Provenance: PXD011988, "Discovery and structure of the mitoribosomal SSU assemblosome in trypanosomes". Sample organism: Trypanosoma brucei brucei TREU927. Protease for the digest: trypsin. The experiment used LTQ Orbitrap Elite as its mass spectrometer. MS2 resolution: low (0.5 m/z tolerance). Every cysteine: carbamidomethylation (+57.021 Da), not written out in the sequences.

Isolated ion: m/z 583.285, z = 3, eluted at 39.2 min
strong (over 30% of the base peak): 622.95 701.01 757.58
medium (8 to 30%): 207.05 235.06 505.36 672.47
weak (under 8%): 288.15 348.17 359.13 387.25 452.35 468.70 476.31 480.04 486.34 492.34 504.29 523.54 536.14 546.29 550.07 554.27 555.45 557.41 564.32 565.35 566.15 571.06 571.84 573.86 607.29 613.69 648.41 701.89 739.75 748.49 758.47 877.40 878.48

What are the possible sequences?
1. SFLGVAQSHLTDGEMR - very strong, 99%

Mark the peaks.
207.05 a2; 235.06 b2; 348.17 b3; 476.31 a5; 480.04 y8++; 486.34 b5-H2O; 504.29 b5; 505.36 y14+++; 523.54 y9++; 607.29 y5; 622.95 y11++; 672.47 y12++; 701.01 y13++; 757.58 y14++

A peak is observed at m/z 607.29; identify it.
The annotation at m/z 607.29 is y5, which stands for the last 5 residues (DGEMR), charge 1+.

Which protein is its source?
RNA-editing substrate-binding complex 6 protein domain-containing protein (Tb11.02.5390, Q384R6), residues 149 to 164.

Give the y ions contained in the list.
y5, y8, y9, y11, y12, y13 and y14.